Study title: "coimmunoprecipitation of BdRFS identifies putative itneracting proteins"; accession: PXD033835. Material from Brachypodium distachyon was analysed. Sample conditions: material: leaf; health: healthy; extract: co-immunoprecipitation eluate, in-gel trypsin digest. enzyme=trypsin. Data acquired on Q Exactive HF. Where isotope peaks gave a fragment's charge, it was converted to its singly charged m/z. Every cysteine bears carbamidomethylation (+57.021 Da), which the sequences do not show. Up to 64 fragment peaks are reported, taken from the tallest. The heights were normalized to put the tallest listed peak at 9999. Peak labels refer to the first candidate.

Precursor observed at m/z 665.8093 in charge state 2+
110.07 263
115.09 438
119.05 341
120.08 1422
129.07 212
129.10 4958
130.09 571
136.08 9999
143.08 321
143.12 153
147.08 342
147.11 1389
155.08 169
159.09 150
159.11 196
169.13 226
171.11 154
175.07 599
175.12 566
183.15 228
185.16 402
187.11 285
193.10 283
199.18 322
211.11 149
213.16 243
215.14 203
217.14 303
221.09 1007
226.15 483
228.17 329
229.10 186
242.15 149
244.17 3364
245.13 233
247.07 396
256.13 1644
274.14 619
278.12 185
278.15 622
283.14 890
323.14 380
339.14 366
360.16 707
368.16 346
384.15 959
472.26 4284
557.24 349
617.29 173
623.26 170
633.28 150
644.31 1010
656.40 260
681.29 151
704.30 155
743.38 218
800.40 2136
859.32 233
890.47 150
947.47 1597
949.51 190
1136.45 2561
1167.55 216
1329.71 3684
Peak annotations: 136.08 is imm. Y, 129.10 is y1-H2O, 472.26 is y4, 244.17 is y2, 800.40 is y8, 947.47 is y9, 120.08 is imm. F, 147.11 is y1, 644.31 is y6, 221.09 is b2, 384.15 is b3, 130.09 is y1-NH3, 226.15 is y2-H2O, 368.16 is int GYF, 193.10 is a2, 743.38 is y7, 1167.55 is y11, 229.10 is int PM
Rank 1: YGYFGVGDPMPK
ID confidence: secure
Could also be: -
Monoisotopic mass: 1329.6064 Da
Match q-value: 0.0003
Order not shown by the fragments: G7-D8, P9-M10